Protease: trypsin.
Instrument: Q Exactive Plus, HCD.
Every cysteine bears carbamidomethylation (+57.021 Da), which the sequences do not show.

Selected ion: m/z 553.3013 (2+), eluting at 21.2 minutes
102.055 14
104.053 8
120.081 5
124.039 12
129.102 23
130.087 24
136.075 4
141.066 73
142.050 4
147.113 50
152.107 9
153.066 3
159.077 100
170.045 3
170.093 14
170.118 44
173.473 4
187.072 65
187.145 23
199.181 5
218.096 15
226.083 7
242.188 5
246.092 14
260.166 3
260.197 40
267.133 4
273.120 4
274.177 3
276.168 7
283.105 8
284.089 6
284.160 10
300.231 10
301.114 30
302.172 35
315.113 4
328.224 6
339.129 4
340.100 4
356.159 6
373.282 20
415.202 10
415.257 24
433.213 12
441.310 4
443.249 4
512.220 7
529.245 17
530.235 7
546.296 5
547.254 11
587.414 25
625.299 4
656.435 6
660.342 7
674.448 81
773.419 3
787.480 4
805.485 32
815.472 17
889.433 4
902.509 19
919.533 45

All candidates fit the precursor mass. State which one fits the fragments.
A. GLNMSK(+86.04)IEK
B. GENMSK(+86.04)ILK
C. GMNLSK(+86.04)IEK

Option B: GENMSK(+86.04)ILK. Compare the matched b and y ions: 1 for A, 9 for B and 1 for C.

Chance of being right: 90%
Peak assignments:
102.055  Imm-E
104.053  Imm-M
129.102  y1-H2O+
130.087  y1-NH3+
147.113  y1+
159.077  a2+
187.072  b2+
218.096  int. NM-CO
242.188  y2-H2O+
246.092  int. NM
260.197  y2+
273.120  a3+
274.177  int. SK(+86.04)-CO
283.105  b3-H2O+
284.089  b3-NH3+
284.160  int. SK(+86.04)-H2O
300.231  int. K(+86.04)I-CO
301.114  b3+
302.172  int. SK(+86.04)
328.224  int. K(+86.04)I
373.282  y3+
415.202  int. MSK(+86.04)-H2O
415.257  int. SK(+86.04)I
433.213  int. MSK(+86.04)
441.310  int. K(+86.04)IL
546.296  int. MSK(+86.04)I
547.254  int. NMSK(+86.04)
587.414  y4+
656.435  y5-H2O+
674.448  y5+
787.480  y6-H2O+
805.485  y6+
902.509  y7-NH3+
919.533  y7+